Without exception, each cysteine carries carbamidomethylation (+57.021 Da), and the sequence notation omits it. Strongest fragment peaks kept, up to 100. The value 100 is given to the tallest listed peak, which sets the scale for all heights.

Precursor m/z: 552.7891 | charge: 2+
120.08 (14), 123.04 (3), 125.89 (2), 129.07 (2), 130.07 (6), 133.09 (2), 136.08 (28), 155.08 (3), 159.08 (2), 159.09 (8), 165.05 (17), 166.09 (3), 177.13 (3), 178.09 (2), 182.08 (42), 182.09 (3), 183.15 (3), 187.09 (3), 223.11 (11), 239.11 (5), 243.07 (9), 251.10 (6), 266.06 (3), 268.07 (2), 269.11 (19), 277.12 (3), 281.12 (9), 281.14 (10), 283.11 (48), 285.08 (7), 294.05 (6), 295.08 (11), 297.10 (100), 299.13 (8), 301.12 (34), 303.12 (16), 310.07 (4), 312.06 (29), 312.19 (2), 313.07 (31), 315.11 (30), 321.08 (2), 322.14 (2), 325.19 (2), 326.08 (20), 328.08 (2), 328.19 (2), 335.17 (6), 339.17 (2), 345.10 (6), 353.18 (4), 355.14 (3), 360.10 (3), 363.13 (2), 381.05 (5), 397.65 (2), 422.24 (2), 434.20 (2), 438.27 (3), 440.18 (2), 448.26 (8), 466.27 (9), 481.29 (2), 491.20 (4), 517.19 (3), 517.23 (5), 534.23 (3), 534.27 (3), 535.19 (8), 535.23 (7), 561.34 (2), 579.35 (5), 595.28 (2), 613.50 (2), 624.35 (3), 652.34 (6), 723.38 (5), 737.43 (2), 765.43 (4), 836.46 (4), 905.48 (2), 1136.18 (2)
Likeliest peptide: LPGPTLWASY, 99%
Share of listed intensity explained: 23%
Measured neutral mass: 1103.564 Da
Residues whose order the peaks leave open: L1-T5
Ion assignments:
mz,ion
182.08,y_1
269.11,y_2
466.27,b_5
579.35,b_6
765.43,b_7
836.46,b_8
251.10,y_2-H2O
322.14,y_3-H2O
448.26,b_5-H2O
561.34,b_6-H2O
905.48,b_9-H2O
183.15,a_2
438.27,a_5
737.43,a_7
312.19,internal PTL
353.18,internal PGPT
652.34,internal PGPTLW
136.08,Y immonium
159.09,W immonium

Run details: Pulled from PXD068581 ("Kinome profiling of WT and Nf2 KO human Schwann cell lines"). organism=Homo sapiens. Conditions of this sample: strain: hTERT ipn02.3 2lambda Schwann cell line; material: cultured Schwann cells; genotype: NF2 knockout; clone: NF2 knockout clone 3; medium: DMEM with 10% fetal bovine serum; extract: multiplexed kinase inhibitor bead (MIB) enrichment. Proteins were proteolysed with trypsin. The peptide ions were fragmented by HCD; the mass spectrometer was Q Exactive HF.